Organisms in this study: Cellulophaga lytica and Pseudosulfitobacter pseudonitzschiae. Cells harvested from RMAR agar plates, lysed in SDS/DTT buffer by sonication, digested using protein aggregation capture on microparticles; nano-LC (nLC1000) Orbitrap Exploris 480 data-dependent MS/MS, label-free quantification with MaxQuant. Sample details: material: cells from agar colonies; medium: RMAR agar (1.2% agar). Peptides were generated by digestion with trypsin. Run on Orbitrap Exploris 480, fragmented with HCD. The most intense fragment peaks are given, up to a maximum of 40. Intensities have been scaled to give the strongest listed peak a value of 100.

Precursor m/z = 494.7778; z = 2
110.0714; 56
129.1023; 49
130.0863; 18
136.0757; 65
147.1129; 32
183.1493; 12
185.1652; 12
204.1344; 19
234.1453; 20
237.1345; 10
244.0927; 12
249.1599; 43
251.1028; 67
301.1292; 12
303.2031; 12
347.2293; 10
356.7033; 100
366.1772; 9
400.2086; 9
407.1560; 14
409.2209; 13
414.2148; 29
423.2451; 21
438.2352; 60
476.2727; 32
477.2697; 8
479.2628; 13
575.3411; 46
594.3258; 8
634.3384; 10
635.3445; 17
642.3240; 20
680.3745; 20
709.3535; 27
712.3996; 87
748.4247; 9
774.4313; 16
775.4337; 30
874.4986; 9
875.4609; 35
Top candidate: IYHVELSK (99%)
Modifications: none; Molecular formula: C46H73N11O13; Precursor error: +2.1 ppm; Explained intensity: 68%; Cleavages seen: 7 of 7; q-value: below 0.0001; From protein: RNA-binding S4 domain protein (Celly_0830, F0RCX5); Organism: Cellulophaga lytica; Neutral mass: 987.541 Da
Identified fragments: 356.7033 y6 2+, 712.3996 y6, 136.0757 imm. Y, 438.2352 y7 2+, 110.0714 imm. H, 129.1023 y1-H2O, 575.3411 y5, 249.1599 a2, 875.4609 y7, 147.1129 y1, 476.2727 y4, 414.2148 b3, 234.1453 y2, 642.3240 b5, 130.0863 y1-NH3, 479.2628 internal HVEL, 301.1292 internal YH, 237.1345 internal HV, 347.2293 y3, 366.1772 internal HVE